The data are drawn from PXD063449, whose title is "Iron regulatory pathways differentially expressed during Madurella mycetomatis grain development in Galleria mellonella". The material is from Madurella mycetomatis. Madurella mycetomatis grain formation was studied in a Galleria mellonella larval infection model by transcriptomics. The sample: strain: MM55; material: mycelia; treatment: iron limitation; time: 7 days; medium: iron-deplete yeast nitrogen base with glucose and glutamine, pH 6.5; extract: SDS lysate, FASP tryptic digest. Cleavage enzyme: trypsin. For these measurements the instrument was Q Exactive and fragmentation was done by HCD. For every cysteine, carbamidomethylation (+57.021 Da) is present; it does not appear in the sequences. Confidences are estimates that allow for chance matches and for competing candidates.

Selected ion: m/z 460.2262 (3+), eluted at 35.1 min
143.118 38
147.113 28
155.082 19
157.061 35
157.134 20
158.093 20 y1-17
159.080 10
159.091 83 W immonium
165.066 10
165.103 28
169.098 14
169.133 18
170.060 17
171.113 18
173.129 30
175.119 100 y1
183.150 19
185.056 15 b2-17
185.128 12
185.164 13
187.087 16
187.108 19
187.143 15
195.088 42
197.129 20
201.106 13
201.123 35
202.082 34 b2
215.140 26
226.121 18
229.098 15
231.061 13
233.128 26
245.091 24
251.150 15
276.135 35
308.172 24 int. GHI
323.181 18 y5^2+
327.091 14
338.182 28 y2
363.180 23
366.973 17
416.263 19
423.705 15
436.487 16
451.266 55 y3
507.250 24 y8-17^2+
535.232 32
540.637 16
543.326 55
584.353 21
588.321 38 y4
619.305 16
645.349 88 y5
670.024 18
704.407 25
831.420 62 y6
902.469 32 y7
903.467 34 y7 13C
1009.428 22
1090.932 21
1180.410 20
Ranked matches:
1. SNFQAWGHIYR (high)
Mods: none
Calculated monoisotopic mass: 1377.6578 Da
Precursor error: -0.8 ppm
Backbone bonds with an ion: 8 of 10
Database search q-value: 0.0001
Protein: Mitochondrial phosphate carrier protein 3, mitochondrial (MMYC01_202318, A0A175WEE4)
Location: 130-140
Species: Madurella mycetomatis
Order taken from the database: S1-N2, F3-Q4